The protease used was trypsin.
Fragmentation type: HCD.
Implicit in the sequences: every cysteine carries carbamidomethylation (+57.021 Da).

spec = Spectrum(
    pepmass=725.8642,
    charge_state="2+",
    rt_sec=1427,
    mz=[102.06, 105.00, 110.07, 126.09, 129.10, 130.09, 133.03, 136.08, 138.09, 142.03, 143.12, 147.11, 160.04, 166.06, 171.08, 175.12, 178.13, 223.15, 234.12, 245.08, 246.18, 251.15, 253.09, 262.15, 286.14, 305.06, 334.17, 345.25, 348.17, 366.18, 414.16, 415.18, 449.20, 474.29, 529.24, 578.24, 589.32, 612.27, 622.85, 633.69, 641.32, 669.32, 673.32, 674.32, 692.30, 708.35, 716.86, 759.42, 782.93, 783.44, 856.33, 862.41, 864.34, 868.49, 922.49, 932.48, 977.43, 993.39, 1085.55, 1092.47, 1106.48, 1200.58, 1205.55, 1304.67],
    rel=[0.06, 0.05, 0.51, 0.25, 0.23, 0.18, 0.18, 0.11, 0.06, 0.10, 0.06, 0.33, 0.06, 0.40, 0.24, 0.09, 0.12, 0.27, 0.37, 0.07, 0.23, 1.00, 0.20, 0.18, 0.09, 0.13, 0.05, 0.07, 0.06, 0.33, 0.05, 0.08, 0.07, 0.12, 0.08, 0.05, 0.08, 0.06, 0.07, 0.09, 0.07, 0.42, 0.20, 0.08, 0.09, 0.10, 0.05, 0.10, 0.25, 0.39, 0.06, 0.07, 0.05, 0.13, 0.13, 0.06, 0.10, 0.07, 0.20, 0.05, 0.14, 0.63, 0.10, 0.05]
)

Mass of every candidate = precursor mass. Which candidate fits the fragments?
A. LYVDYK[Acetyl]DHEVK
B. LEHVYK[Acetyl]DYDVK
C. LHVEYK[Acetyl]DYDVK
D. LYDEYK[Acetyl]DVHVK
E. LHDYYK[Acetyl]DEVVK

LHDYYK[Acetyl]DEVVK (E). b and y ions matched: 4 for A, 4 for B, 6 for C, 4 for D and 18 for E.

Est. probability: 90%
Peak identities: 102.06 [E immonium] | 110.07 [H immonium] | 126.09 [K(ac)-NH3 immonium] | 129.10 [y1-H2O] | 130.09 [y1-NH3] | 136.08 [Y immonium] | 143.12 [K(ac) immonium] | 147.11 [y1] | 223.15 [a2] | 245.08 [internal DE] | 246.18 [y2] | 251.15 [b2] | 253.09 [internal HD] | 286.14 [internal K[Acetyl]D] | 334.17 [internal YK[Acetyl]] | 345.25 [y3] | 348.17 [b3-H2O] | 366.18 [b3] | 415.18 [internal K[Acetyl]DE] | 449.20 [internal YK[Acetyl]D] | 474.29 [y4] | 529.24 [b4] | 578.24 [internal YK[Acetyl]DE] | 589.32 [y5] | 612.27 [internal DYYK[Acetyl]] | 669.32 [y10++] | 692.30 [b5] | 716.86 [prec-H2O++] | 759.42 [y6] | 862.41 [b6] | 922.49 [y7] | 977.43 [b7] | 1085.55 [y8] | 1106.48 [b8] | 1200.58 [y9] | 1205.55 [b9]